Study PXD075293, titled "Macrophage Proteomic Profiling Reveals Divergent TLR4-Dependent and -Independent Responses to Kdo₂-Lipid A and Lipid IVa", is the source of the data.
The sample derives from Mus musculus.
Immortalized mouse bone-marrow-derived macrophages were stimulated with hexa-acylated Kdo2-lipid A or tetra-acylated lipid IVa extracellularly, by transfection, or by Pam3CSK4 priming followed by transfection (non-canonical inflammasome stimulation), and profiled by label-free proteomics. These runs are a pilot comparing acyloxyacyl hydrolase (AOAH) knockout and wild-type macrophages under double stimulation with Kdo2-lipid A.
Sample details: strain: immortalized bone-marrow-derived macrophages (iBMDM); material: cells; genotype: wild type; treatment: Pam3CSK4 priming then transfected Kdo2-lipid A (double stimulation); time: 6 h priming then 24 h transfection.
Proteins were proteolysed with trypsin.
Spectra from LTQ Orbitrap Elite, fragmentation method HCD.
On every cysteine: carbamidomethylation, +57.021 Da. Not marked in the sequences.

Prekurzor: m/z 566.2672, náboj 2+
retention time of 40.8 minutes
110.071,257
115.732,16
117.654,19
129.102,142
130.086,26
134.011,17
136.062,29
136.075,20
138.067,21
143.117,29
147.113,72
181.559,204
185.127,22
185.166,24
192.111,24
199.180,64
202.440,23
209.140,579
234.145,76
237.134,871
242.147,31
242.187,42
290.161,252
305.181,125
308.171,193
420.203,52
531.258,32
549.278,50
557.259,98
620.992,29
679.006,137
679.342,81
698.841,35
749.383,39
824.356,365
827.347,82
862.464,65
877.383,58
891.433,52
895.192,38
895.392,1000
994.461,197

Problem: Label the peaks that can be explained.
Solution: 110.071 -> Imm-H, 129.102 -> y1-H2O, 130.086 -> y1-NH3, 147.113 -> y1, 209.140 -> a2, 234.145 -> y2, 237.134 -> b2, 290.161 -> b3-H2O, 305.181 -> y3, 308.171 -> b3, 420.203 -> y4, 557.259 -> precursor-H2O 2+, 824.356 -> y7, 827.347 -> b7, 877.383 -> y8-H2O, 895.392 -> y8, 994.461 -> y9

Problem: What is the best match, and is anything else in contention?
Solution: HVAPCFDASK, 99%

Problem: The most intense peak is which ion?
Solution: m/z 895.392: y8, the last 8 residues (APCFDASK), charge 1+.

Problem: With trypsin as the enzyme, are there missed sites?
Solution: Count: 0.

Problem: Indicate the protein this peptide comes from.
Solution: Filamin-A (Flna, Q8BTM8), residues 1153 to 1162.

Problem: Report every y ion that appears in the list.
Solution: y1, y2, y3, y4, y7, y8 and y9.